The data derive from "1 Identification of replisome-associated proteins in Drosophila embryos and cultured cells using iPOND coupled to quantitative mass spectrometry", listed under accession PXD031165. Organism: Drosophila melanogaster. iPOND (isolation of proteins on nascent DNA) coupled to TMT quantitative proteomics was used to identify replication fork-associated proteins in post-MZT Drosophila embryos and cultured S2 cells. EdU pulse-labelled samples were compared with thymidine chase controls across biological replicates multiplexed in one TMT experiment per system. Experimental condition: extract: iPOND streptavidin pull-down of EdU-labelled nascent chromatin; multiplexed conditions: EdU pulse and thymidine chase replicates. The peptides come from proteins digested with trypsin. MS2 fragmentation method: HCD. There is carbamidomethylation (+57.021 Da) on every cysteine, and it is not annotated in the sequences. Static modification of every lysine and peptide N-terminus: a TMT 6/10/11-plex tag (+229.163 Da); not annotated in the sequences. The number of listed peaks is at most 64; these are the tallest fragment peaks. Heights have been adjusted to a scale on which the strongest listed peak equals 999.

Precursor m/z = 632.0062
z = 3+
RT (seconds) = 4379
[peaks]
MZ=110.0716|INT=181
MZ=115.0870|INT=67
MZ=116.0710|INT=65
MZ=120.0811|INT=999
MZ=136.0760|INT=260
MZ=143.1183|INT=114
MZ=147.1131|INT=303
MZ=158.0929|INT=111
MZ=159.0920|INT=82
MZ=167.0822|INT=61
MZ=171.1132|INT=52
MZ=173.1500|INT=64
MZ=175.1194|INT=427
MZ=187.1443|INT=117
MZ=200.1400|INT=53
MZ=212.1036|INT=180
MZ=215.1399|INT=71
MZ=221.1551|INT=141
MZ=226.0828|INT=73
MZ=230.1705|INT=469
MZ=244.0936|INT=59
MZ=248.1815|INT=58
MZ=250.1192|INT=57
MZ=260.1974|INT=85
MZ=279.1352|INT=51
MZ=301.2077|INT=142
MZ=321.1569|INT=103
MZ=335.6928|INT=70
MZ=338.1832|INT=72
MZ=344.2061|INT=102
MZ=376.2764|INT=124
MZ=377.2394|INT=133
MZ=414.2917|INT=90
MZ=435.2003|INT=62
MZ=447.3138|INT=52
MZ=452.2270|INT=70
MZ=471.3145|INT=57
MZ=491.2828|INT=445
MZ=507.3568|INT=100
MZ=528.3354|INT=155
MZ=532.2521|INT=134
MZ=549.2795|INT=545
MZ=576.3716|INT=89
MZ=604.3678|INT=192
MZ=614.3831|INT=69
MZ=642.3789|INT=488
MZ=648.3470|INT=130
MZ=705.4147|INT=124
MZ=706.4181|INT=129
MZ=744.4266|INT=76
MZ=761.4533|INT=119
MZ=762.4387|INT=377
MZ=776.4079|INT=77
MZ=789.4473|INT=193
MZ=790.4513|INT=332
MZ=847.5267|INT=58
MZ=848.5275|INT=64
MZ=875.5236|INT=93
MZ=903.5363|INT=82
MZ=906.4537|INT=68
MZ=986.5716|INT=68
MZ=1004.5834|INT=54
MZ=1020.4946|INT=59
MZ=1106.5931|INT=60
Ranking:
* FNLTGLNEQVPNYR - 99%
PTMs: only the fixed ones
Calculated mass: 1892.9948 Da
Precursor error: +1.1 ppm
Share of listed intensity explained: 59%
Bond coverage: 12 of 13
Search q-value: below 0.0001
Measured neutral mass: 1892.997 Da
Peak assignments:
175.12 y1
338.18 y2
452.23 y3
549.28 y4
648.35 y5
776.41 y6
377.24 b1
491.28 b2
604.37 b3
705.41 b4
762.44 b5
875.52 b6
158.09 y1-17
321.16 y2-17
435.20 y3-17
532.25 y4-17
744.43 b5-18
576.37 a3
847.53 a6
143.12 internal-GL-28
171.11 internal-GL
187.14 internal-LT-28
212.10 internal-PN
215.14 internal-LT
226.08 internal-NE-18
244.09 internal-NE
120.08 F immonium
136.08 Y immonium
230.17 whole tag